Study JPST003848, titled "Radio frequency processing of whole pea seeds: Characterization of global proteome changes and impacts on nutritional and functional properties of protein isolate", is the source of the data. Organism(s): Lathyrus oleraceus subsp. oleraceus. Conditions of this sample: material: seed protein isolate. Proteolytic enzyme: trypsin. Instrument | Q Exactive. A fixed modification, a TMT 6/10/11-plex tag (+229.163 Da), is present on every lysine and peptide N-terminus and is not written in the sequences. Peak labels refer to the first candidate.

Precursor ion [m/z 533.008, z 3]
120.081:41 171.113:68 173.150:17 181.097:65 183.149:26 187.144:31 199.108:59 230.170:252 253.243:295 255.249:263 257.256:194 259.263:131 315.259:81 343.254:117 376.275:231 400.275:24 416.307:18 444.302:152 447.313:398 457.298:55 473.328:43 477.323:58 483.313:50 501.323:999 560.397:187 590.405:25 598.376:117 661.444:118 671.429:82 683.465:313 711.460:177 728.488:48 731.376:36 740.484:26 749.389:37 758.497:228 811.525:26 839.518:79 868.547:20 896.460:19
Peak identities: 376.275 = y1, 447.313 = y2, 560.397 = y3, 661.444 = y4, 758.497 = y5, 343.254 = b1, 444.302 = b2, 501.323 = b3, 598.376 = b4, 711.460 = b5, 839.518 = b6, 740.484 = y5-H2O, 868.547 = y6-H2O, 483.313 = b3-H2O, 315.259 = a1, 416.307 = a2, 473.328 = a3, 683.465 = a5, 811.525 = a6, 171.113 = int PT-CO, 181.097 = int PT-H2O, 199.108 = int PT, 230.170 = whole tag
Top hit: LTGPIQPTIAK
Certainty: near certain
Competing matches: none close
Modified residues: only the fixed ones
Formula: C68[13C]8H131N15[15N]2O19
Theoretical neutral mass: 1596.0016 Da
Explained intensity: 73%
Backbone bonds with an ion: 10 of 10
Source protein: Leucine-rich repeat-containing N-terminal plant-type domain-containing protein (KIW84_032388, A0A9D5AYM3)
Species: Pisum sativum
Residues the ladder does not order: none